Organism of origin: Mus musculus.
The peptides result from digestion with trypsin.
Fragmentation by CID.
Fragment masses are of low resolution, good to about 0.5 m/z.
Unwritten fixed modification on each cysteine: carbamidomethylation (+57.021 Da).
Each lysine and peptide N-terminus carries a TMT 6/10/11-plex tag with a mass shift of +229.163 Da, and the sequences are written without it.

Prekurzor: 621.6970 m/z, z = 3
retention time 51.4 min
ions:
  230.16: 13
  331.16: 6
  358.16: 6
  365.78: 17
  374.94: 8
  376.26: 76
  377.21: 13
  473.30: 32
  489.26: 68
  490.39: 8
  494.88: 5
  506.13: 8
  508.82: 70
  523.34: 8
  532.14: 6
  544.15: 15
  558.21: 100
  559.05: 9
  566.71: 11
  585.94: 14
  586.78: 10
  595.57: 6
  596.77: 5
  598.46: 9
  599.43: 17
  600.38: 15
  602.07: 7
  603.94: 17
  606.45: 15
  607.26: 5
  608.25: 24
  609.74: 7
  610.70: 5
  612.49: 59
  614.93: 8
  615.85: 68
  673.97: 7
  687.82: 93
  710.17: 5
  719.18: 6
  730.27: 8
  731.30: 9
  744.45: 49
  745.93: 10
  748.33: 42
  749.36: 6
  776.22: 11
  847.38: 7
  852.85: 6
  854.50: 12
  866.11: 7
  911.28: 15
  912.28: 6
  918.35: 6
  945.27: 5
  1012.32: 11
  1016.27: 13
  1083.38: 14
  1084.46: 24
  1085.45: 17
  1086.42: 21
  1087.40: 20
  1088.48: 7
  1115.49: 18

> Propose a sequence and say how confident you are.
RTVETEAVQMLK
Conf.: 98%

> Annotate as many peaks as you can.
376.26: y1+; 377.21: y1+ isotope; 473.30: b6++; 489.26: y2+; 490.39: y2+ isotope; 508.82: b7++; 558.21: b8++ or a3+; 615.85: p-H2O+++; 687.82: b10++; 730.27: y11-H2O++ or y4-H2O+; 731.30: y4-NH3+; 744.45: b11++; 748.33: y4+; 749.36: y4+ isotope; 847.38: y5+; 918.35: y6+; 945.27: b6+; 1115.49: b8+

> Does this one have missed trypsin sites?
Missed cleavages: 1; C-terminal to R1.